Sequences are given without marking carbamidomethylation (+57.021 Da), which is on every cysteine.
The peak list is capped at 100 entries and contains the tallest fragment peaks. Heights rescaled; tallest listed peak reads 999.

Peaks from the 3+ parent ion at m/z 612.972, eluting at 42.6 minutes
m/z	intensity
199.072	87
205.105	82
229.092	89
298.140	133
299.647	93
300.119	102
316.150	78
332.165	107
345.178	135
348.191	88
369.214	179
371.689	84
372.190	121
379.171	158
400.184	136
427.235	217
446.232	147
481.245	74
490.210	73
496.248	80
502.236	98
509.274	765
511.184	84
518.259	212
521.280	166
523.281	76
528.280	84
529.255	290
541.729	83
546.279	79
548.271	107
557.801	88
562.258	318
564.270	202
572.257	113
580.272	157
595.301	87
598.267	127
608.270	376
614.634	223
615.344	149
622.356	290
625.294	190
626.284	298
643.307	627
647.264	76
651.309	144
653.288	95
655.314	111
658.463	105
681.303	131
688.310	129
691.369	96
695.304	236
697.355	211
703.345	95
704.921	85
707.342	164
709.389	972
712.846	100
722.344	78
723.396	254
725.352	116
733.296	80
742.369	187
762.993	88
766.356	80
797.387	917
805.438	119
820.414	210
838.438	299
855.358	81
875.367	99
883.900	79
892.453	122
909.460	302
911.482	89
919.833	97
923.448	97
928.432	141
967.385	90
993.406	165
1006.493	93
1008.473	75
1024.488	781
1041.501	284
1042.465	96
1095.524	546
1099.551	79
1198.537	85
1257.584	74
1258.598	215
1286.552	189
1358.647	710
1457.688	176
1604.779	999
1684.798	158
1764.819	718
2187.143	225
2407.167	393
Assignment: ESVVNNVADAESIFTNK
ID confidence: secure
Alternative assignments: none
Matched intensity: 38%
Bonds covered: 10 of 16
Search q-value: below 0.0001
Protein match: Outer membrane receptor proteins, mostly Fe transport (SAMN05444388_101457, A0A1M5GKQ4)
Residues: 417-433
Species: Flavobacterium johnsoniae
Measured neutral mass: 1835.894 Da
Residues whose order the peaks leave open: E1-V3, V4-N5, F14-K17
Fragment matches:
b2-H2O+	199.072
b3-H2O+	298.140
b3+	316.150
y3-NH3+	345.178
int. SIF	348.191
int. NVAD	400.184
y8-H2O++	446.232
y4+	509.274
b5+	529.255
y10++	548.271
y5+	622.356
b6-H2O+	625.294
b6-NH3+	626.284
b6+	643.307
y6-H2O+	691.369
y13-NH3++	703.345
y6+	709.389
b7-NH3+	725.352
b7+	742.369
y7-H2O+	820.414
y7+	838.438
y8-NH3+	892.453
y8+	909.460
b9+	928.432
y9-H2O+	1006.493
y9+	1024.488
y10+	1095.524
b12-NH3+	1198.537
b14-H2O+	1457.688

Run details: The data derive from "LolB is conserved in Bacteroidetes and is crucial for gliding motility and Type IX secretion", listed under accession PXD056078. The sample was taken from Flavobacterium johnsoniae. The peptides result from digestion with trypsin. Measurements were performed with timsTOF Pro as the instrument.